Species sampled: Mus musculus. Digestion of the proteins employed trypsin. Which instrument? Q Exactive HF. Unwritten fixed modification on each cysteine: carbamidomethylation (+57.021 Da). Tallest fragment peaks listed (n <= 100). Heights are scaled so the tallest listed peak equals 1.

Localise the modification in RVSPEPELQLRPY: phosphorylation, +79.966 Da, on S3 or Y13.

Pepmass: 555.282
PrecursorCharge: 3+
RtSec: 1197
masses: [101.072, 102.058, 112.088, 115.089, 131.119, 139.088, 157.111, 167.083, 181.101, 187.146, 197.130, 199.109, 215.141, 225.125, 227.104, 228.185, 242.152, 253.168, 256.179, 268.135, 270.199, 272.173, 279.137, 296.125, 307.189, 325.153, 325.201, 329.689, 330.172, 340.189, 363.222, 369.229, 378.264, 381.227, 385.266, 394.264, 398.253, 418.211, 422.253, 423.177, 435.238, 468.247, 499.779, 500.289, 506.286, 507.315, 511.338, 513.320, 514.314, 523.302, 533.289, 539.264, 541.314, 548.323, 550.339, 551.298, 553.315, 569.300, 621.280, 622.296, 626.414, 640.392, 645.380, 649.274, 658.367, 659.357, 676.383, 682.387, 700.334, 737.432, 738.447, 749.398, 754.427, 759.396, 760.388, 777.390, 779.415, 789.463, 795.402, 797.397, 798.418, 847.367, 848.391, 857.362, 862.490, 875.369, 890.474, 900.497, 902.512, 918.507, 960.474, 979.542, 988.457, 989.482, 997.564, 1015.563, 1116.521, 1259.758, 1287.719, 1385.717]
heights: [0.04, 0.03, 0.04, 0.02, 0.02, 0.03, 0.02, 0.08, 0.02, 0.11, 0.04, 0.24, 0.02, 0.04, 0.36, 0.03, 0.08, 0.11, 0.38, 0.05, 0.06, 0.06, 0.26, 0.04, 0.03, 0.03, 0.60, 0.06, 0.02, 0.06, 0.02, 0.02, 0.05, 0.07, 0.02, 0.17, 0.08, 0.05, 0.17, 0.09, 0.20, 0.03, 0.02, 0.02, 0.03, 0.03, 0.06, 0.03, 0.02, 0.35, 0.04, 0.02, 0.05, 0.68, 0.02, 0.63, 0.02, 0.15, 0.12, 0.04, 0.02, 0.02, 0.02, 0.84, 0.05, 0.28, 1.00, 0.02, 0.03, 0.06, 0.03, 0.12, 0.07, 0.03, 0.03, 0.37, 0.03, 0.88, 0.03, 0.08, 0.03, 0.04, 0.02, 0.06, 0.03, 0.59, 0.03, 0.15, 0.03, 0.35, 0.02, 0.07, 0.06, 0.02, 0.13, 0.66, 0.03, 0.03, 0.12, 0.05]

b(5) at 649.274, y(5) at 676.383 and y(6) at 789.463 can be matched with the modification on S3, but not with it on Y13. S3 carries the modification: RVS(+79.97)PEPELQLRPY.

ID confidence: 99%
Assigned peaks:
101.072 → immonium Q
112.088 → immonium R-NH3
199.109 → int(PE-CO)
227.104 → int(PE)
228.185 → a(2)
242.152 → int(LQ)
256.179 → b(2)
279.137 → y(2)
325.201 → b(3)-H3PO4
340.189 → int(PEL)
398.253 → int(QLR)
418.211 → y(3)-NH3
422.253 → b(4)-H3PO4
423.177 → b(3)
435.238 → y(3)
468.247 → int(PELQ)
499.779 → y(8)-NH3++
511.338 → int(LQLR)
548.323 → y(4)
551.298 → b(5)-H3PO4
621.280 → a(5)
649.274 → b(5)
659.357 → y(5)-NH3
676.383 → y(5)
737.432 → int(PELQLR)
777.390 → b(7)-H3PO4
789.463 → y(6)
857.362 → b(7)-H2O
875.369 → b(7)
890.474 → b(8)-H3PO4
900.497 → y(7)-H2O
918.507 → y(7)
988.457 → b(8)
997.564 → y(8)-H2O
1015.563 → y(8)
1116.521 → b(9)
1287.719 → b(11)-H3PO4
1385.717 → b(11)